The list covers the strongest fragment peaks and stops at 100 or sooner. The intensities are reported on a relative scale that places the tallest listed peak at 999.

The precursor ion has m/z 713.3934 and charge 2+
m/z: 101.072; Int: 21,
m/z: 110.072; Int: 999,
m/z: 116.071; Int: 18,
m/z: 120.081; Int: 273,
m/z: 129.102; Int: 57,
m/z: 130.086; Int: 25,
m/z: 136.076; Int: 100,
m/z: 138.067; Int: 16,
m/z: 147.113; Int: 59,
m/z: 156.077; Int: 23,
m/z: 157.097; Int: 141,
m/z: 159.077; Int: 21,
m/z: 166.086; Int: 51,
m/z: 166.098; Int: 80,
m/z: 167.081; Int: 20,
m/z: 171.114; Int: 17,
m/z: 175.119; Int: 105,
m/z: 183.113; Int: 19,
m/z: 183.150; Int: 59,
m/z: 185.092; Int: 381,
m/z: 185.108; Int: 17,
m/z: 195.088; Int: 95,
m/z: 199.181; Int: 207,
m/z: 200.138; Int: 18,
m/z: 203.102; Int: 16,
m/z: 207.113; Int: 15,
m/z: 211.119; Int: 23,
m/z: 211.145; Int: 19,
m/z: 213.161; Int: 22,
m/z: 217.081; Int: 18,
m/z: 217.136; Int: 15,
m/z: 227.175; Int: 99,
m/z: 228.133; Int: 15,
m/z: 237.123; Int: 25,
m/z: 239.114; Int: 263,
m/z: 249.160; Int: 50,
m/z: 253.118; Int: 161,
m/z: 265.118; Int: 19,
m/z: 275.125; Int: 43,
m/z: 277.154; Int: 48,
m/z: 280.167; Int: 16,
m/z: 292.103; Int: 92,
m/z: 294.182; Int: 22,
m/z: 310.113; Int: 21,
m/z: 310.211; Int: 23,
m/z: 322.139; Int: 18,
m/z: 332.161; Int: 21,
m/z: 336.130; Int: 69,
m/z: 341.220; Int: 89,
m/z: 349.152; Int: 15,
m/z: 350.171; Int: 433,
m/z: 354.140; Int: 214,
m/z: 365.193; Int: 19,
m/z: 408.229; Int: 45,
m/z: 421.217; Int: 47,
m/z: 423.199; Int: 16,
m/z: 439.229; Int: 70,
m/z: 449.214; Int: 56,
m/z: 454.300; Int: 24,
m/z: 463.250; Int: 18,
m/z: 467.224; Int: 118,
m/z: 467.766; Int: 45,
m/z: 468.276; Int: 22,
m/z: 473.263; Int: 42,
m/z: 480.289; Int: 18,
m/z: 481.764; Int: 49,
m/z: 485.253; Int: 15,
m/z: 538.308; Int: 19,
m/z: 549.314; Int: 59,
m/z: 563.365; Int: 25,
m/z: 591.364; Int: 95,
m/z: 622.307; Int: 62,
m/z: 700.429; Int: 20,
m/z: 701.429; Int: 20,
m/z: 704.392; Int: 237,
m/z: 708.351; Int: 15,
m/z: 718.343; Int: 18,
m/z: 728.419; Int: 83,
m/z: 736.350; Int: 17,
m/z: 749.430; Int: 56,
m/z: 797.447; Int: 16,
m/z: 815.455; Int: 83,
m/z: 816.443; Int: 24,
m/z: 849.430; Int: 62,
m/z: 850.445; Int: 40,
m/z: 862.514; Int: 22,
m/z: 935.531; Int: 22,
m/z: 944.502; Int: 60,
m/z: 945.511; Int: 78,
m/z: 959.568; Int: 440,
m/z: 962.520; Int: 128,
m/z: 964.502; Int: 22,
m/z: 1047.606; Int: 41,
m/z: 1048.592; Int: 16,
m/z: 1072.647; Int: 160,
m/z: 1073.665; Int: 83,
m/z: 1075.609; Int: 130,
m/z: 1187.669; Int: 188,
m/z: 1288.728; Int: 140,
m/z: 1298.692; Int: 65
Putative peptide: HTDLPISIGFGIR
Est. probability: 0.99
Mods: none
Formula: C65H104N18O18
Mass error: -3.8 ppm
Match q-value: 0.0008
Matched peaks: 110.072 -> imm(H), 120.081 -> imm(F), 171.114 -> int. IG, 175.119 -> y1+, 183.150 -> int. LP-CO, 211.119 -> a2+, 211.145 -> int. LP, 217.081 -> int. TD, 239.114 -> b2+, 336.130 -> b3-H2O+, 354.140 -> b3+, 439.229 -> a4+, 449.214 -> b4-H2O+, 467.224 -> b4+, 480.289 -> y9++, 549.314 -> y5+, 704.392 -> precursor-H2O++, 749.430 -> y7+, 862.514 -> y8+, 959.568 -> y9+, 1072.647 -> y10+, 1187.669 -> y11+, 1288.728 -> y12+

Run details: The protein sample was treated with trypsin for digestion. Spectrometer: Q Exactive.